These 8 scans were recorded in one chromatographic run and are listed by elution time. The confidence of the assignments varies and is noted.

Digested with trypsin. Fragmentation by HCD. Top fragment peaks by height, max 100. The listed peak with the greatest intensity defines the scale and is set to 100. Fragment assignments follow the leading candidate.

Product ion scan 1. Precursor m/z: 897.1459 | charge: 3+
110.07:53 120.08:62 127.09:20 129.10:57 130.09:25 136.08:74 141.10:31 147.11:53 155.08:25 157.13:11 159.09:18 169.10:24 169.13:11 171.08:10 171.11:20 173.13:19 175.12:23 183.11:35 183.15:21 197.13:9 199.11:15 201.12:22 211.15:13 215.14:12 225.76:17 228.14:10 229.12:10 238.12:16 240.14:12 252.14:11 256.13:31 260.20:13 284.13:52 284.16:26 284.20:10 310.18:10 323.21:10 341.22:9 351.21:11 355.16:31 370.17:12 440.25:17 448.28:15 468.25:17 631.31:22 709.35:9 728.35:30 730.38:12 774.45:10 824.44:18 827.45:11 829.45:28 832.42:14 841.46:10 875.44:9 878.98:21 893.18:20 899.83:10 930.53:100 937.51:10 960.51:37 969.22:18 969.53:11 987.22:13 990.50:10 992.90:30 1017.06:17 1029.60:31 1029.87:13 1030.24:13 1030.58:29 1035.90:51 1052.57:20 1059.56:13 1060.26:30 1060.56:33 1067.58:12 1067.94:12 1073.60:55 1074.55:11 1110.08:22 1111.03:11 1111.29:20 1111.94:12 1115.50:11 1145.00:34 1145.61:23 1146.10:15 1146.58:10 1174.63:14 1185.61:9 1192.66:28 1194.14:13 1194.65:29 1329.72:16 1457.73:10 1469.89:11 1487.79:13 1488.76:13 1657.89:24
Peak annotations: 147.11 [y1 +K] | 260.20 [y2 +L] | 448.28 [y4 +ST] | 930.53 [y9] | 1029.60 [y10 +V] | 1192.66 [y11 +Y] | 1329.72 [y12 +H] | 1487.79 [y14 +GT] | 1657.89 [y16 +GL] | 829.45 [y16++] | 878.98 [y17++ +V] | 960.51 [y18++ +Y] | 1017.06 [y19++ +L] | 1052.57 [y20++ +A] | 1110.08 [y21++ +D] | 1145.61 [y22++ +A] | 1194.14 [y23++ +P] | 201.12 [b2 +IS] | 129.10 [y1-H2O] | 130.09 [y1-NH3] | 1185.61 [y23-NH3++] | 183.11 [b2-H2O] | 284.16 [b3-H2O] | 173.13 [a2] | 228.14 [int GLG] | 238.12 [int PSA-H2O] | 256.13 [int PSA] | 284.13 [int PAD] | 355.16 [int PADA] | 370.17 [int PSAN] | 468.25 [int PADAL] | 631.31 [int PADALY] | 110.07 [immonium H] | 136.08 [immonium Y] | 1194.65 [y23++ iso1]
Shortlist: {"ISTPADALYVGLGTHYVPSANLSTLK isolated at M+1": "secure"}
PTMs: none
Observed mass: 2688.416 Da (M+1 peak)
Residues whose order the peaks leave open: I1-S2, G11-L12, G13-T14, P18-L22, S23-T24

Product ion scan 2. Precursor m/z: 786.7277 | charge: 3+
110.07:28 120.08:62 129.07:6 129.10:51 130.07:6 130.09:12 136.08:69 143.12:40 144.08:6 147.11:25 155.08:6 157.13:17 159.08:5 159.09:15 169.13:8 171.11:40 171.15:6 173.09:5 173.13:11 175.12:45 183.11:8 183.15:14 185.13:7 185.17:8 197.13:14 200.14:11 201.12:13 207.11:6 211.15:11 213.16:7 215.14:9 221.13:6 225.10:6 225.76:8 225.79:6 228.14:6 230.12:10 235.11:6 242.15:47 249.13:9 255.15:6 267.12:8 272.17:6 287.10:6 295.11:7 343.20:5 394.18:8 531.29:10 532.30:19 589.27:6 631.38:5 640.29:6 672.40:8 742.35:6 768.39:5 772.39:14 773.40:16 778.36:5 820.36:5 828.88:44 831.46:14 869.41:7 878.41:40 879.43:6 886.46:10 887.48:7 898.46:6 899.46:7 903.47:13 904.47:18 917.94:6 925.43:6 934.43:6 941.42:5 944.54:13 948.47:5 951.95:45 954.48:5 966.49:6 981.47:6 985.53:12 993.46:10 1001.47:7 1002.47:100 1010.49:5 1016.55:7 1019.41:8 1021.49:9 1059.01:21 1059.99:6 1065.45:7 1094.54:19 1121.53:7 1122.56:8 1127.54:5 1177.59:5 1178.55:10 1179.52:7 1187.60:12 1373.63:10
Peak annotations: 175.12 [y1 +R] | 531.29 [y4 +VQE] | 773.40 [y6 +NQ] | 1187.60 [y10] | 828.88 [y15++] | 878.41 [y16++ +V] | 951.95 [y17++ +F] | 1002.47 [y18++ +T] | 1059.01 [y19++ +I] | 1094.54 [y20++ +A] | 171.11 [b2 +GL] | 242.15 [b3 +A] | 1373.63 [b14] | 820.36 [y15-NH3++] | 869.41 [y16-H2O++] | 993.46 [y18-H2O++] | 1016.55 [b11-H2O] | 143.12 [a2] | 157.13 [int LA-CO] | 159.08 [int SA] | 185.13 [int LA] | 185.17 [int VL-CO] | 197.13 [int IT-H2O] | 200.14 [int LN-CO] | 213.16 [int VL] | 215.14 [int IT] | 221.13 [int TF-CO] | 228.14 [int LN] | 249.13 [int TF] | 120.08 [immonium F]
Shortlist: {"GLAITFVSSASDSDVLNQVQER + a sodium ion in place of a proton (+21.982 Da) (site open)": "probable"}
Observed mass: 2357.161 Da

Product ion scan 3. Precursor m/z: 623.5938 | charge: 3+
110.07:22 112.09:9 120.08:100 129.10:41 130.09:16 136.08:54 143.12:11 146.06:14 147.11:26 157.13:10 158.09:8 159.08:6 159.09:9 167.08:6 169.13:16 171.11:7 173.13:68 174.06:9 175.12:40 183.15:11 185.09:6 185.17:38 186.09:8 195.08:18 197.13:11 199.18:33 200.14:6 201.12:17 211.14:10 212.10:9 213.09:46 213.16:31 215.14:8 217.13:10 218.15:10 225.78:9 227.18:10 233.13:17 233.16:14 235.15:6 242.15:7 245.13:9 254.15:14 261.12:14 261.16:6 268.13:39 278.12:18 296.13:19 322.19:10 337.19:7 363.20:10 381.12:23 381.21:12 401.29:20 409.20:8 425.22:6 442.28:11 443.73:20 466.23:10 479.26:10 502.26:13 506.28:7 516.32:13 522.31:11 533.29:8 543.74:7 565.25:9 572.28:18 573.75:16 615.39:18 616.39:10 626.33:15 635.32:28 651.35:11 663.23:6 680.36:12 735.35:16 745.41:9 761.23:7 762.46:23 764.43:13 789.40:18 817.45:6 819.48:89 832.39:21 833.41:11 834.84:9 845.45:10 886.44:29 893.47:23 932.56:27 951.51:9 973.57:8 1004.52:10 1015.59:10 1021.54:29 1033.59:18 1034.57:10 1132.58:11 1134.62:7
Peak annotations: 175.12 [y1 +R] | 425.22 [y3 +YS] | 572.28 [y4 +F] | 735.35 [y5 +Y] | 832.39 [y6 +P] | 834.84 [y12++] | 201.12 [b2 +SI] | 761.23 [b6] | 158.09 [y1-NH3] | 245.13 [y2-NH3] | 173.13 [a2] | 112.09 [immonium R-NH3] | 120.08 [immonium F] | 136.08 [immonium Y]
Shortlist: {"SIDEYDYLPYFYSR plus a calcium ion in place of two protons (+37.947 Da), site not determined": "favoured"}
Observed mass: 1867.760 Da

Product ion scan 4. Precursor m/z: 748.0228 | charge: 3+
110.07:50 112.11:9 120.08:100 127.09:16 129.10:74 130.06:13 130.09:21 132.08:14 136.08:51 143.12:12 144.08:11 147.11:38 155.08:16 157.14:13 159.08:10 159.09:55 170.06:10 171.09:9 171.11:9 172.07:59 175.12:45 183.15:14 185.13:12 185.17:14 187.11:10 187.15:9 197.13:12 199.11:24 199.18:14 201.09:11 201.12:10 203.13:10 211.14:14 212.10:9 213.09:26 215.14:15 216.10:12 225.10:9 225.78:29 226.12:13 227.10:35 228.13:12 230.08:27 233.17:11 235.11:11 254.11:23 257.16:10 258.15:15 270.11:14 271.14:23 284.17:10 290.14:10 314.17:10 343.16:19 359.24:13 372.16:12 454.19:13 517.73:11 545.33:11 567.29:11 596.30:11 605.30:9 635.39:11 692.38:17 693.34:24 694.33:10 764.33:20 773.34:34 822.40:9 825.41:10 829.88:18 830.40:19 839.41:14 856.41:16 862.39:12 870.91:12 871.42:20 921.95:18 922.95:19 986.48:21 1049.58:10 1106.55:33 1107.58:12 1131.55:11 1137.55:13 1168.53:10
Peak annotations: 147.11 [y1 +K] | 567.29 [y4 +YEQ] | 773.34 [y13++] | 829.88 [y14++ +I] | 921.95 [y16++ +AL] | 986.48 [y17++ +E] | 172.07 [b2 +NG] | 271.14 [b3 +V] | 129.10 [y1-H2O] | 130.09 [y1-NH3] | 257.16 [y2-H2O] | 258.15 [y2-NH3] | 596.30 [y10-NH3++] | 764.33 [y13-H2O++] | 254.11 [b3-NH3] | 454.19 [b5-NH3] | 144.08 [a2] | 314.17 [int EAL] | 136.08 [immonium Y]
Shortlist: {"NGVEALIPSDLQGLTEYEQK, carrying a calcium ion in place of two protons (+37.947 Da) at an undetermined site": "uncertain"}
Observed mass: 2241.047 Da

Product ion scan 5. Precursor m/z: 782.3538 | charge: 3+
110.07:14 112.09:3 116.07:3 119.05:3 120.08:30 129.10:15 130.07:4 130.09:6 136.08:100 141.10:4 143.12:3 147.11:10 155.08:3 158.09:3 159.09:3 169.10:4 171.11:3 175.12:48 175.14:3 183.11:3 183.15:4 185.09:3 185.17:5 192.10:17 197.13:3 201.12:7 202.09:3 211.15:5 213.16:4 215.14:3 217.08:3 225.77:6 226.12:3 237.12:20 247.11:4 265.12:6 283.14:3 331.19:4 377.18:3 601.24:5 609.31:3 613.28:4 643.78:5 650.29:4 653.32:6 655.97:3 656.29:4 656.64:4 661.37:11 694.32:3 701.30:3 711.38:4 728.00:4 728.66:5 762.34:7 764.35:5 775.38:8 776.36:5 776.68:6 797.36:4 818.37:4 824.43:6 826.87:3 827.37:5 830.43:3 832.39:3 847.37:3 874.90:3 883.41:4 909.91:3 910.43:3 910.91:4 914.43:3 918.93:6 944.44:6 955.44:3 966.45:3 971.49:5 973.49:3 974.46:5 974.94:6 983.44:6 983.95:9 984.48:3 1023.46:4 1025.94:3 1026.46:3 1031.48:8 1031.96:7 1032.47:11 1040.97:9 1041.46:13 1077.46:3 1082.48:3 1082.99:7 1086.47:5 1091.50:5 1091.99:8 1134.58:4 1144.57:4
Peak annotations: 175.12 [y1 +R] | 377.18 [y3 +SD] | 653.32 [y5 +YI] | 944.44 [y7 +YQ] | 1031.48 [y8 +S] | 1144.57 [y9 +L] | 826.87 [y14++] | 883.41 [y15++ +L] | 918.93 [y16++ +A] | 983.44 [y17++ +E] | 655.97 [y17+++] | 1040.97 [y18++ +D] | 694.32 [y18+++] | 1091.50 [y19++ +T] | 728.00 [y19+++] | 265.12 [b2 +YT] | 158.09 [y1-NH3] | 764.35 [y6-NH3] | 818.37 [y14-NH3++] | 874.90 [y15-NH3++] | 909.91 [y16-H2O++] | 910.43 [y16-NH3++] | 974.46 [y17-H2O++] | 974.94 [y17-NH3++] | 1031.96 [y18-H2O++] | 1032.47 [y18-NH3++] | 1082.48 [y19-H2O++] | 1082.99 [y19-NH3++] | 247.11 [b2-H2O] | 237.12 [a2] | 776.36 [parent-H2O+++] | 776.68 [parent-NH3+++] | 183.11 [int LS-H2O] | 201.12 [int LS] | 217.08 [int TD] | 112.09 [immonium R-NH3] | 136.08 [immonium Y] | 827.37 [y14++ iso1] | 983.95 [y17++ iso1] | 1041.46 [y18++ iso1] | 1091.99 [y19++ iso1]
Shortlist: {"YTDEALEAAAQLSYQYISDR with a potassium ion in place of a proton (+37.956 Da); the site is not settled": "probable"}
Observed mass: 2344.040 Da

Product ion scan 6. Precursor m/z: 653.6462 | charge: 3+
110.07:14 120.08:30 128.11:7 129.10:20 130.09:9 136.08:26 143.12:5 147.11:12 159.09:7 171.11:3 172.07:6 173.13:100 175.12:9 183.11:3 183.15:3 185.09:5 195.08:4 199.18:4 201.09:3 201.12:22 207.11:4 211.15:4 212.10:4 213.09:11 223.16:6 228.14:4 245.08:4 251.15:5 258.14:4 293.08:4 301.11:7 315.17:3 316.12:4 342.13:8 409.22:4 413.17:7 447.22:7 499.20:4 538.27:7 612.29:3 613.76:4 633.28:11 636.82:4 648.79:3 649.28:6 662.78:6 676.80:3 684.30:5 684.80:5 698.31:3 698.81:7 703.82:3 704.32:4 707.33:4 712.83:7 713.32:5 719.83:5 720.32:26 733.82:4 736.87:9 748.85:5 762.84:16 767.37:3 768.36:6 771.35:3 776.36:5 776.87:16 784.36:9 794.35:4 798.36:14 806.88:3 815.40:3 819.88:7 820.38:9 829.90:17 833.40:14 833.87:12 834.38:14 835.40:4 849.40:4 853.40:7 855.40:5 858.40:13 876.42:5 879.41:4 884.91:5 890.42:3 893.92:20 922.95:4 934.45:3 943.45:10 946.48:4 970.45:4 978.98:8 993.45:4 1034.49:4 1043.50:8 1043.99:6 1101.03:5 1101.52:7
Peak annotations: nothing assigned
Shortlist: not identified
Observed mass: 1957.917 Da

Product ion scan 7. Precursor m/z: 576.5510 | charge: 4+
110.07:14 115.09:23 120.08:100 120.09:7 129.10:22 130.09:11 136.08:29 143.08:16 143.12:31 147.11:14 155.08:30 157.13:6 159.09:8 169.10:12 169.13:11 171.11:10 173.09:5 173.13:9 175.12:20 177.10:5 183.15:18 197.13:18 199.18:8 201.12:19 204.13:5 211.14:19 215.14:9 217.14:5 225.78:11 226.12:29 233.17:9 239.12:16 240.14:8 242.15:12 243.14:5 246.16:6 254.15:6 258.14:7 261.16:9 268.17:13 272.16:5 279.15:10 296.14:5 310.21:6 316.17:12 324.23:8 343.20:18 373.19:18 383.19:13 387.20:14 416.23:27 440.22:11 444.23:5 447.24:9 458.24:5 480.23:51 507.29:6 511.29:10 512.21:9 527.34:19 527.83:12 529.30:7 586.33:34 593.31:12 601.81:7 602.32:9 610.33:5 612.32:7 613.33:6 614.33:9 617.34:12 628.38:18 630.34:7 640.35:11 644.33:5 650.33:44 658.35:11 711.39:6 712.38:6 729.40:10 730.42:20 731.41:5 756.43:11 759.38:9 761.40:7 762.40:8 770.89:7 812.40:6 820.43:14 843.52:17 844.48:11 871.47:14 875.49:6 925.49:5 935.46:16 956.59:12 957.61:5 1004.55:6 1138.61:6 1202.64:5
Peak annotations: 175.12 [y1 +R] | 246.16 [y2 +A] | 480.23 [y4 +SM(+15.99)] | 593.31 [y5 +I] | 650.33 [y6 +G] | 820.43 [y8 +GL] | 935.46 [y9 +N(+0.98)] | 601.81 [y12++ +PGL] | 143.08 [b2 +AA] | 242.15 [b3 +V] | 343.20 [b4 +T] | 511.29 [b6 +PA] | 658.35 [b7 +F] | 729.40 [b8 +A] | 416.23 [y4-CH4SO] | 586.33 [y6-CH4SO] | 871.47 [y9-CH4SO] | 640.35 [b7-H2O] | 711.39 [b8-H2O] | 115.09 [a2] | 240.14 [int GIS-H2O] | 258.14 [int GIS] | 268.17 [int PGL] | 316.17 [int PAF] | 373.19 [int PQF] | 383.19 [int PGLN(+0.98)] | 387.20 [int PAFA] | 440.22 [int PGLN(+0.98)G] | 444.23 [int FAPQ] | 612.32 [int PAFAPQ] | 120.08 [immonium F]
Shortlist: {"AAVTPAFAPQFPGLN(+0.98)GLGISM(+15.99)AR": "secure"}
PTMs: deamidation on N15 and oxidation on M21
Mass error: -1.3 ppm
Observed mass: 2302.175 Da
Residues whose order the peaks leave open: P5-A6, P9-F11, P12-L14, G16-L17, S20-M21

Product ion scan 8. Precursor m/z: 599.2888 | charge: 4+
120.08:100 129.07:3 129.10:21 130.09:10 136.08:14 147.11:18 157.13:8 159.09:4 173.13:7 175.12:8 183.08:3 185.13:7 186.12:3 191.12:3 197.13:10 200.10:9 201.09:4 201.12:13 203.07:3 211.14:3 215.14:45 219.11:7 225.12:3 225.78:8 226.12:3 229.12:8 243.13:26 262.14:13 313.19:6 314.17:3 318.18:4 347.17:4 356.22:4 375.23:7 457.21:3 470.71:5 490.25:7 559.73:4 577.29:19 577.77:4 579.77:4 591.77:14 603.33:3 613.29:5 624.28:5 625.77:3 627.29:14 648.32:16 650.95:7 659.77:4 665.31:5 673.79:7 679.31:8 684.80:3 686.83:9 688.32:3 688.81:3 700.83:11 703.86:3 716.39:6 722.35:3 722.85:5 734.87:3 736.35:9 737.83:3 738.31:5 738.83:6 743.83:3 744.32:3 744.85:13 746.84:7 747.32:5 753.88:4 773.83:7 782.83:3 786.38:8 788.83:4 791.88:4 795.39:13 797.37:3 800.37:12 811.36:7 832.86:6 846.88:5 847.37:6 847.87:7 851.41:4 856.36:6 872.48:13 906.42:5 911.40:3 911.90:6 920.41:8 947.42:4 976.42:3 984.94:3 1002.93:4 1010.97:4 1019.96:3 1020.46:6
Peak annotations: 147.11 [y1 +K] | 262.14 [y2 +D] | 375.23 [y3 +L] | 490.25 [y4 +D] | 577.29 [y5 +S] | 648.32 [y6 +A] | 795.39 [y7 +F] | 746.84 [y13++] | 811.36 [y14++ +E] | 846.88 [y15++ +A] | 920.41 [y16++ +F] | 1019.96 [y18++ +AQ] | 243.13 [b2 +LE] | 356.22 [b3 +L] | 129.10 [y1-H2O] | 130.09 [y1-NH3] | 906.42 [y8-NH3] | 737.83 [y13-H2O++] | 738.31 [y13-NH3++] | 911.40 [y16-H2O++] | 911.90 [y16-NH3++] | 1010.97 [y18-H2O++] | 225.12 [b2-H2O] | 215.14 [a2] | 157.13 [int LA-CO] | 183.08 [int AE-H2O] | 185.13 [int LA] | 191.12 [int FA-CO] | 200.10 [int AQ] | 201.09 [int AE] | 201.12 [int DL-CO] | 203.07 [int SD] | 219.11 [int FA] | 229.12 [int DL] | 313.19 [int LAQ] | 347.17 [int AQF] | 120.08 [immonium F] | 1020.46 [y18++ iso1]
Shortlist: {"LELAQFAELEAFAQFASDLDK plus a potassium ion in place of a proton (+37.956 Da), site not determined": "probable"}
Observed mass: 2393.126 Da